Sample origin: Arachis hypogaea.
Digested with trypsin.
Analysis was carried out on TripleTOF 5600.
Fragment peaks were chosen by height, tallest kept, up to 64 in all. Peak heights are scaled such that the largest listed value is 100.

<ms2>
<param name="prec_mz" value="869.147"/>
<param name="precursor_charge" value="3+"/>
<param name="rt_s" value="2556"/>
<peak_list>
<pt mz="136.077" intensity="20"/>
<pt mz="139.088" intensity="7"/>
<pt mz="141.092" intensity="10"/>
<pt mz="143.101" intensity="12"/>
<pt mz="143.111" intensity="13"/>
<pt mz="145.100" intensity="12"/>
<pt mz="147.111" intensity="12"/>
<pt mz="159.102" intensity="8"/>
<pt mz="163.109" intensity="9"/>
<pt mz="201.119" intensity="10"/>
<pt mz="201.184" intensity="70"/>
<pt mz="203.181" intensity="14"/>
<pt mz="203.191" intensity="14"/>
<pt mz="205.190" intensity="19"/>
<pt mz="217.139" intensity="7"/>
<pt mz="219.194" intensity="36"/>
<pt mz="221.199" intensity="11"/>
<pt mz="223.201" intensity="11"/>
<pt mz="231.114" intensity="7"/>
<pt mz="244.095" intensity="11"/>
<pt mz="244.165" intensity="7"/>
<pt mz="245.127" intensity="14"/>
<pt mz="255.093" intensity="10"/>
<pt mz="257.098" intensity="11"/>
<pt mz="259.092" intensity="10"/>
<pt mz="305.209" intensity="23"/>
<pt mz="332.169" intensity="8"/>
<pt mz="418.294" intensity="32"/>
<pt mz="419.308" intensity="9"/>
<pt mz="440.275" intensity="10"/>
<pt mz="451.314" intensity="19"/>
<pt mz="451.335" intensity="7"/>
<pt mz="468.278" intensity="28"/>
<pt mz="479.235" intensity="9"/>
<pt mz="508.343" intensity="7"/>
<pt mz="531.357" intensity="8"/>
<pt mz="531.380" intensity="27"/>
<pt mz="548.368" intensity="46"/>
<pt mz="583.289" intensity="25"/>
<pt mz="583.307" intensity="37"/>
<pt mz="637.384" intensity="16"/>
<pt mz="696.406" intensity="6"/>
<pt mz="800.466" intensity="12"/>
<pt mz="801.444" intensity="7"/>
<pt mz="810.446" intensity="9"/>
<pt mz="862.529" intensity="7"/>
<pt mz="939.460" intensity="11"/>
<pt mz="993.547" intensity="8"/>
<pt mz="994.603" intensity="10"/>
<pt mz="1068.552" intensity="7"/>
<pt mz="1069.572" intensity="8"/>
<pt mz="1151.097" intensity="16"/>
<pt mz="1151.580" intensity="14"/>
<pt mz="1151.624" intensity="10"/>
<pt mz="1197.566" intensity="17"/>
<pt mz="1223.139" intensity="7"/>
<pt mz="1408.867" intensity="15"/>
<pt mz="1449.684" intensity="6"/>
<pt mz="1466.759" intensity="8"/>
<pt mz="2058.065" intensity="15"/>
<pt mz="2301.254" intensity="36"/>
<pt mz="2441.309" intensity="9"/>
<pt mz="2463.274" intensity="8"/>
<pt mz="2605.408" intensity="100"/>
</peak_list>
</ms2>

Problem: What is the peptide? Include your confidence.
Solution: (itraq8)-YDINEEELRPFFSLPK(itraq8) (near certain)

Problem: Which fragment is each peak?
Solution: {"136.077": "imm(Y)", "440.275": "a1", "451.314": "y1", "468.278": "b1", "479.235": "internal PFFS", "548.368": "y2", "583.307": "b2", "810.446": "b4", "939.460": "b5", "1069.572": "y15++", "1197.566": "b7", "1408.867": "y9", "1466.759": "b9", "2058.065": "b14"}

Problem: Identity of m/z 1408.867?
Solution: Peak m/z 1408.867 -> y9: the last 9 residues (LRPFFSLPK), charge 1+.

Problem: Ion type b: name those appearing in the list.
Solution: b1, b2, b4, b5, b7, b9 and b14.

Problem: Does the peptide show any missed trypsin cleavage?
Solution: None.

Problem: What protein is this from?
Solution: oligopeptidase A (Ahy_A03g011221, A0A445DQ26), residues 393 to 408; the same sequence is also encoded elsewhere (other genes: 1).